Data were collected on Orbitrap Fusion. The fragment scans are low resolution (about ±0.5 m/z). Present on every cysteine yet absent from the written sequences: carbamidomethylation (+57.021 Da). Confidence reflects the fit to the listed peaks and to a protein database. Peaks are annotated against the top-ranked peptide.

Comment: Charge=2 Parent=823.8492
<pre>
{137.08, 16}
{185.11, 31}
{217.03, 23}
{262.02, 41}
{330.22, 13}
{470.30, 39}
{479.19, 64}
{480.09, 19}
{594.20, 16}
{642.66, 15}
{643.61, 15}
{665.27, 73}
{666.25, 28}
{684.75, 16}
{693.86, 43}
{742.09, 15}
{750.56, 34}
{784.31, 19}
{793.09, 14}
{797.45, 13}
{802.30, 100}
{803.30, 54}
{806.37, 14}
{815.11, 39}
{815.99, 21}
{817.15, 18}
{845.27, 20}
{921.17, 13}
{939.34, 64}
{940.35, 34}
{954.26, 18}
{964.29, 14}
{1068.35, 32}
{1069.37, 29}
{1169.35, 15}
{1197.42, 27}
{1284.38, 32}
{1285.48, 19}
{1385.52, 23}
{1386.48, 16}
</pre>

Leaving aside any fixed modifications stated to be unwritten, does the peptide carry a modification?
The answer is yes: a heavy SILAC label on R13.

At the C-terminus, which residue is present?
Arginine (R)

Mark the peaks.
185.11 y1, 262.02 b2, 470.30 y7++, 479.19 y3, 480.09 y3 isotope, 594.20 y4, 642.66 y10++, 665.27 y5, 666.25 y5 isotope, 750.56 y12++, 784.31 y6-H2O, 802.30 y6, 803.30 y6 isotope, 815.11 parent-H2O++, 845.27 b7, 939.34 y7, 940.35 y7 isotope, 964.29 b8-H2O, 1068.35 y8, 1197.42 y9, 1284.38 y10, 1285.48 y10 isotope, 1385.52 y11, 1386.48 y11 isotope

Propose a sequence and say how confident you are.
FNTSEEHHADMYR[Label:13C(6)15N(4)] (confidence 99%)